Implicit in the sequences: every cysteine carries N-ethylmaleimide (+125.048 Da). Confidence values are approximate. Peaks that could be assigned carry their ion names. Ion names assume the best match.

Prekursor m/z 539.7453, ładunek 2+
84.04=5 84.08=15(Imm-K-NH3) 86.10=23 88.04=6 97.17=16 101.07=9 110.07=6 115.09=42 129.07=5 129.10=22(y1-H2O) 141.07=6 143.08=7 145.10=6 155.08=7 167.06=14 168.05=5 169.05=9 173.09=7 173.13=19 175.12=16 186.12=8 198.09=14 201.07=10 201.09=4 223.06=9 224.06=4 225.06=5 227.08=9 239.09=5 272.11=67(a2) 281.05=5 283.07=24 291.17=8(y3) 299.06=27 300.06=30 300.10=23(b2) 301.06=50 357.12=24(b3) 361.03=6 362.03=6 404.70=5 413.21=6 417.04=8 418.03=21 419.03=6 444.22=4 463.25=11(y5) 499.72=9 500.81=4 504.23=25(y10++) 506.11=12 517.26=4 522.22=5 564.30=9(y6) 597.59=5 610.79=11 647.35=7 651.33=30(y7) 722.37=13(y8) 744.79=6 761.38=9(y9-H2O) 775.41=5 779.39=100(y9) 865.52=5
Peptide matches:
1. ACGASTATGSK (near certain, 99%)
Formula: C42H71N13O18S; Calculated mass: 1077.4761 Da; Mass error: -0.0 ppm; Bond coverage: 7 of 10; From protein: 2-oxoglutarate dehydrogenase, mitochondrial (Ogdh1, A8JNU6); Residues: 1078-1088; Taxon: Drosophila melanogaster; Stretches of unproven order: A7-T8, G9-K11

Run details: Material from Drosophila melanogaster was analysed. Experimental condition: strain: S2R+; material: cells; genotype: control knockdown (lacZ dsRNA). The digest was prepared with trypsin. Acquisition: HCD on Q Exactive Plus.